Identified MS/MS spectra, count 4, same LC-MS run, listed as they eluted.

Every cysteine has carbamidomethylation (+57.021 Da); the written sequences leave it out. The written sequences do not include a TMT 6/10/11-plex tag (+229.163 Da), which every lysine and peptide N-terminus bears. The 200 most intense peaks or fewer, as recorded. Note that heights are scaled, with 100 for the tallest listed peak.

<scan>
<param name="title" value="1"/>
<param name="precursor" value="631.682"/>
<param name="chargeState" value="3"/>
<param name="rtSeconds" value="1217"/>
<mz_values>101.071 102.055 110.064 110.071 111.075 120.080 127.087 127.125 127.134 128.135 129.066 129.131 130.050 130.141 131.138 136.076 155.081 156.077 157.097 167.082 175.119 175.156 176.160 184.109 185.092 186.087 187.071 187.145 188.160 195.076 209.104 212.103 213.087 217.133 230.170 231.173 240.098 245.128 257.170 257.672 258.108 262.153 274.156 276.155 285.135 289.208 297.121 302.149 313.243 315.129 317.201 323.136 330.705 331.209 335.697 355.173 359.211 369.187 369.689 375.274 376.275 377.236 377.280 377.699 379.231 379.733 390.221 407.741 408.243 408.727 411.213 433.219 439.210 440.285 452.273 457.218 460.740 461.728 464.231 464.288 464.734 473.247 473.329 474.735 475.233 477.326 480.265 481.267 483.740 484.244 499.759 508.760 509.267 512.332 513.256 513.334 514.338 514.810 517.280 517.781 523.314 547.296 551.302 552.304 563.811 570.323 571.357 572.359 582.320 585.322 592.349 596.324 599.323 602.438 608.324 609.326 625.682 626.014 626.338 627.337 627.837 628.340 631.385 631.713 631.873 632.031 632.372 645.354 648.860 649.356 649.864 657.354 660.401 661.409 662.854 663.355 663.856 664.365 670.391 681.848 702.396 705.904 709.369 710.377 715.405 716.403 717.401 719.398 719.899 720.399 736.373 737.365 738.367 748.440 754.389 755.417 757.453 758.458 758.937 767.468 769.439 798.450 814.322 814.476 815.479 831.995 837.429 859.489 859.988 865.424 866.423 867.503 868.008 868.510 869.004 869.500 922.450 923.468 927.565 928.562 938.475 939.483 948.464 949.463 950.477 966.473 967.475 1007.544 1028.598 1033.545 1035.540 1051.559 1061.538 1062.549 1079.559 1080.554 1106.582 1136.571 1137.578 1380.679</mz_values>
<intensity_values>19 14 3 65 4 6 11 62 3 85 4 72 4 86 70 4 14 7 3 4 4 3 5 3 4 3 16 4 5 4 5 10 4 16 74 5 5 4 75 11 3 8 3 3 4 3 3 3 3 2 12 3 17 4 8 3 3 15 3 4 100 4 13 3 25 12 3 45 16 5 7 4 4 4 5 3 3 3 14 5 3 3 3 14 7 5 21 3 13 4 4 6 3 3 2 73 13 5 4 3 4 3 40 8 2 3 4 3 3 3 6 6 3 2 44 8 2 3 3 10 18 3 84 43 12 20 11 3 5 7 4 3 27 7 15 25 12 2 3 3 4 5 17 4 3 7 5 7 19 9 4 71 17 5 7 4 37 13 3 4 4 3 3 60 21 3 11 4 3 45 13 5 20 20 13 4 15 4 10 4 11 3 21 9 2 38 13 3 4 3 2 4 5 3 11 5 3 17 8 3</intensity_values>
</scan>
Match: SYAGEQTLGPFHK (99%)
Formula: C81[13C]8H135N19[15N]2O24; Monoisotopic mass: 1892.0198 Da; Explained intensity: 70%; Backbone bonds with an ion: 12 of 12; From protein: Structural maintenance of chromosomes protein (SMC4, Q8AWB9); Residues: 65-77; Species: Gallus gallus
Ion assignments:
m/z 376.275: y1 +K
m/z 513.334: y2 +H
m/z 257.170: y2²⁺
m/z 660.401: y3 +F
m/z 330.705: y3²⁺
m/z 757.453: y4 +P
m/z 379.231: y4²⁺
m/z 814.476: y5 +G
m/z 407.741: y5²⁺
m/z 927.565: y6 +L
m/z 464.288: y6²⁺
m/z 514.810: y7²⁺ +T
m/z 317.201: b1 +S
m/z 480.265: b2 +Y
m/z 551.302: b3 +A
m/z 608.324: b4 +G
m/z 737.365: b5 +E
m/z 865.424: b6 +Q
m/z 966.473: b7 +T
m/z 1079.559: b8 +L
m/z 1136.571: b9 +G
m/z 570.323: y8-NH3²⁺
m/z 663.355: y10-NH3²⁺
m/z 948.464: b7-H2O
m/z 1061.538: b8-H2O
m/z 289.208: a1
m/z 452.273: a2
m/z 709.369: a5
m/z 837.429: a6
m/z 938.475: a7
m/z 1051.559: a8
m/z 625.682: precursor-H2O³⁺
m/z 127.087: GP-CO internal
m/z 129.066: AG internal
m/z 155.081: GP internal
m/z 187.071: GE internal
m/z 217.133: PF-CO internal
m/z 240.098: EQ-H2O internal
m/z 245.128: PF internal
m/z 258.108: EQ internal
m/z 285.135: FH internal
m/z 297.121: GEQ-H2O internal
m/z 302.149: GPF internal
m/z 315.129: GEQ internal
m/z 439.210: GPFH internal
m/z 101.071: imm Q
m/z 102.055: imm E
m/z 110.071: imm H
m/z 120.080: imm F
m/z 136.076: imm Y
m/z 230.170: intact tag
m/z 127.125: reporter
m/z 127.134: reporter
m/z 128.135: reporter
m/z 129.131: reporter
m/z 130.141: reporter
m/z 131.138: reporter
m/z 111.075: imm H 13C
m/z 231.173: intact tag 13C
m/z 257.672: y2²⁺ 13C
m/z 331.209: y3²⁺ 13C
m/z 377.280: y1 13C
m/z 379.733: y4²⁺ 13C
m/z 408.243: y5²⁺ 13C
m/z 481.267: b2 13C
m/z 514.338: y2 13C
m/z 552.304: b3 13C
m/z 609.326: b4 13C
m/z 626.014: precursor-H2O³⁺ 13C
m/z 661.409: y3 13C
m/z 663.856: y10-NH3²⁺ 13C
m/z 710.377: a5 13C
m/z 738.367: b5 13C
m/z 758.458: y4 13C
m/z 815.479: y5 13C
m/z 866.423: b6 13C
m/z 928.562: y6 13C
m/z 939.483: a7 13C
m/z 949.463: b7-H2O 13C
m/z 967.475: b7 13C
m/z 1062.549: b8-H2O 13C
m/z 1080.554: b8 13C
m/z 1137.578: b9 13C

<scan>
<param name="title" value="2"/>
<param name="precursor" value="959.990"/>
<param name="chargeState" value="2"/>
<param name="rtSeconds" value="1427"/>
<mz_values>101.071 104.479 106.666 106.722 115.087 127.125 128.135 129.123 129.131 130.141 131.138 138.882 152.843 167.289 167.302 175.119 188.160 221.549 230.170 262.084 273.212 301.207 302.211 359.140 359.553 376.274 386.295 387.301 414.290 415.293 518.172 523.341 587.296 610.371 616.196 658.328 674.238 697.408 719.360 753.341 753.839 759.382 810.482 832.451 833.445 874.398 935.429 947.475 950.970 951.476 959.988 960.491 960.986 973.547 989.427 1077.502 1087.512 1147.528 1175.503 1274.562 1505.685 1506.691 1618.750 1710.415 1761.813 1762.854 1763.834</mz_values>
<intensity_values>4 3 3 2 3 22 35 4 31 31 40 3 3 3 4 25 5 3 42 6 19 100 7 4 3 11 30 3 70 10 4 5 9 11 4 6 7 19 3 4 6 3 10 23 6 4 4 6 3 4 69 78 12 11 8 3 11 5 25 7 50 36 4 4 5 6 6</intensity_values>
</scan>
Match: AIPCTAEDLSTLQDR (90%)
Formula: C77[13C]4H136N21[15N]O29S; Monoisotopic mass: 1917.9669 Da; Explained intensity: 77%; Backbone bonds with an ion: 6 of 14; From protein: Condensin-2 complex subunit D3 (NCAPD3, A0A8V1A9M5); Residues: 582-596; Species: Gallus gallus
Ion assignments:
m/z 175.119: y1 +R
m/z 719.360: y6
m/z 832.451: y7 +L
m/z 947.475: y8 +D
m/z 1505.685: y13
m/z 753.341: y13²⁺
m/z 1618.750: y14 +I
m/z 301.207: b1 +A
m/z 414.290: b2 +I
m/z 273.212: a1
m/z 386.295: a2
m/z 959.988: precursor²⁺
m/z 262.084: CT internal
m/z 674.238: PCTAED internal
m/z 101.071: imm Q
m/z 230.170: intact tag
m/z 127.125: reporter
m/z 128.135: reporter
m/z 129.131: reporter
m/z 130.141: reporter
m/z 131.138: reporter
m/z 302.211: b1 13C
m/z 387.301: a2 13C
m/z 415.293: b2 13C
m/z 753.839: y13²⁺ 13C
m/z 960.491: precursor²⁺ 13C
m/z 960.986: precursor²⁺ 13C2
m/z 1506.691: y13 13C

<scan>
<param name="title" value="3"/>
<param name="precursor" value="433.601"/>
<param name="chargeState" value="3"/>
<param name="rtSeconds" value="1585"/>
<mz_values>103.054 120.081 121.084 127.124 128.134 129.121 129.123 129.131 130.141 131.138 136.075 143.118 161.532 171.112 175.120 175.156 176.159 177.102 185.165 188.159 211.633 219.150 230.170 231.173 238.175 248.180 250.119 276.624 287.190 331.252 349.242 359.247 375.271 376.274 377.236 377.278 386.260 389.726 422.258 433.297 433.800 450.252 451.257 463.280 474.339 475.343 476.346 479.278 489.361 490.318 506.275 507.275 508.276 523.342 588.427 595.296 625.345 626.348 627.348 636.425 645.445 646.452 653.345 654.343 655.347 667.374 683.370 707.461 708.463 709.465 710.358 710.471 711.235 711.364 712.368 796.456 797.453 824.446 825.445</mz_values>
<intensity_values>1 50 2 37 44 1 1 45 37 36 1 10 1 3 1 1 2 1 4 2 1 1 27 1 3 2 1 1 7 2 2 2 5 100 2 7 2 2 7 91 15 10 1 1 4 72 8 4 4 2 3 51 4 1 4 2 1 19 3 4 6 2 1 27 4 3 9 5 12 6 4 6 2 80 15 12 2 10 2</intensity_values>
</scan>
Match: GYGFGLVK (99%)
Formula: C57[13C]8H101N11[15N]2O14; Monoisotopic mass: 1297.7800 Da; Explained intensity: 79%; Backbone bonds with an ion: 7 of 7; From protein: Non-selective voltage-gated ion channel VDAC2 (VDAC2, A0A8V0ZHE8); Residues: 54-61; Species: Gallus gallus
Ion assignments:
m/z 376.274: y1 +K
m/z 475.343: y2 +V
m/z 238.175: y2²⁺
m/z 588.427: y3 +L
m/z 645.445: y4 +G
m/z 287.190: b1 +G
m/z 450.252: b2 +Y
m/z 507.275: b3 +G
m/z 654.343: b4 +F
m/z 711.364: b5 +G
m/z 824.446: b6 +L
m/z 359.247: y1-NH3
m/z 422.258: a2
m/z 479.278: a3
m/z 626.348: a4
m/z 683.370: a5
m/z 796.456: a6
m/z 143.118: GL-CO internal
m/z 171.112: GL internal
m/z 120.081: imm F
m/z 136.075: imm Y
m/z 230.170: intact tag
m/z 127.124: reporter
m/z 128.134: reporter
m/z 129.131: reporter
m/z 130.141: reporter
m/z 131.138: reporter
m/z 121.084: imm F 13C
m/z 231.173: intact tag 13C
m/z 377.278: y1 13C
m/z 451.257: b2 13C
m/z 476.346: y2 13C
m/z 508.276: b3 13C
m/z 627.348: a4 13C
m/z 646.452: y4 13C
m/z 655.347: b4 13C
m/z 712.368: b5 13C
m/z 797.453: a6 13C
m/z 825.445: b6 13C

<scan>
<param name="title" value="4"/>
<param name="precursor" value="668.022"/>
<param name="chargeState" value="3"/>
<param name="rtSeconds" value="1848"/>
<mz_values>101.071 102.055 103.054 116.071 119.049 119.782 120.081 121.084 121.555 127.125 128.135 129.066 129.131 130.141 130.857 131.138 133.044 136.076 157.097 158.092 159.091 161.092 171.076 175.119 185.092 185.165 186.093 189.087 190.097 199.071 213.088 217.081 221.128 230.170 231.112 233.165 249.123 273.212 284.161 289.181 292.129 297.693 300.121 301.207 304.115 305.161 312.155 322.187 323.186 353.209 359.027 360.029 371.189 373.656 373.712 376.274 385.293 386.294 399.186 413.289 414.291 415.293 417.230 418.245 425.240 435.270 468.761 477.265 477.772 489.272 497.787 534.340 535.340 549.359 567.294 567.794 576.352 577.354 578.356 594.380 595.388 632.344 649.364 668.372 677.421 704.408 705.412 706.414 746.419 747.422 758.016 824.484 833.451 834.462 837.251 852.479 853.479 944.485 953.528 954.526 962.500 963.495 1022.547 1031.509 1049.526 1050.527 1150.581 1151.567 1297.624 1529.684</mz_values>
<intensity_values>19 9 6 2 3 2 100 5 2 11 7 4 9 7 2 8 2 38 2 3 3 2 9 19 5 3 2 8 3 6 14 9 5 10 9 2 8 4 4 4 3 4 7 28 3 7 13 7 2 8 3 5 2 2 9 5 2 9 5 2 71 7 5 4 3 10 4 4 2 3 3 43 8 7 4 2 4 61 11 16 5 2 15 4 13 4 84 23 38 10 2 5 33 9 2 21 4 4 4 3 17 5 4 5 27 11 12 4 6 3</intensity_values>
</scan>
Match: AIYQFTSESPDVIFR (99%)
Formula: C90[13C]4H141N20[15N]O27; Monoisotopic mass: 2001.0410 Da; Explained intensity: 87%; Backbone bonds with an ion: 14 of 14; From protein: Cadherin-17 (CDH17, A0A8V0YEJ3); Residues: 45-59; Species: Gallus gallus
Ion assignments:
m/z 175.119: y1 +R
m/z 322.187: y2 +F
m/z 435.270: y3 +I
m/z 534.340: y4 +V
m/z 649.364: y5 +D
m/z 746.419: y6 +P
m/z 373.712: y6²⁺
m/z 833.451: y7 +S
m/z 417.230: y7²⁺
m/z 962.500: y8 +E
m/z 1049.526: y9 +S
m/z 1150.581: y10 +T
m/z 301.207: b1 +A
m/z 414.291: b2 +I
m/z 577.354: b3 +Y
m/z 705.412: b4 +Q
m/z 852.479: b5 +F
m/z 953.528: b6 +T
m/z 158.092: y1-NH3
m/z 305.161: y2-NH3
m/z 418.245: y3-NH3
m/z 632.344: y5-NH3
m/z 944.485: y8-H2O
m/z 1031.509: y9-H2O
m/z 1022.547: b7-H2O
m/z 273.212: a1
m/z 386.294: a2
m/z 549.359: a3
m/z 677.421: a4
m/z 824.484: a5
m/z 157.097: SP-CO internal
m/z 161.092: TS-CO internal
m/z 171.076: TS-H2O internal
m/z 185.092: SP internal
m/z 189.087: TS internal
m/z 199.071: SE-H2O internal
m/z 213.088: PD internal
m/z 217.081: SE internal
m/z 221.128: FT-CO internal
m/z 231.112: FT-H2O internal
m/z 249.123: FT internal
m/z 292.129: YQ internal
m/z 300.121: SPD internal
m/z 304.115: SES internal
m/z 312.155: PDV internal
m/z 399.186: SPDV internal
m/z 425.240: PDVI internal
m/z 101.071: imm Q
m/z 102.055: imm E
m/z 120.081: imm F
m/z 136.076: imm Y
m/z 230.170: intact tag
m/z 127.125: reporter
m/z 128.135: reporter
m/z 129.131: reporter
m/z 130.141: reporter
m/z 131.138: reporter
m/z 121.084: imm F 13C
m/z 323.186: y2 13C
m/z 415.293: b2 13C
m/z 535.340: y4 13C
m/z 578.356: b3 13C
m/z 706.414: b4 13C
m/z 747.422: y6 13C
m/z 834.462: y7 13C
m/z 853.479: b5 13C
m/z 954.526: b6 13C
m/z 963.495: y8 13C
m/z 1050.527: y9 13C

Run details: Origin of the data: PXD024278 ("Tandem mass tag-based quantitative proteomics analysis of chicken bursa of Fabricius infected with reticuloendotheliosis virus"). This one is from Gallus gallus. Recorded for this sample: strain: specific-pathogen-free chicken; material: bursa of Fabricius; fraction: 5. The protein sample was treated with trypsin for digestion. Acquired on Q Exactive Plus with HCD.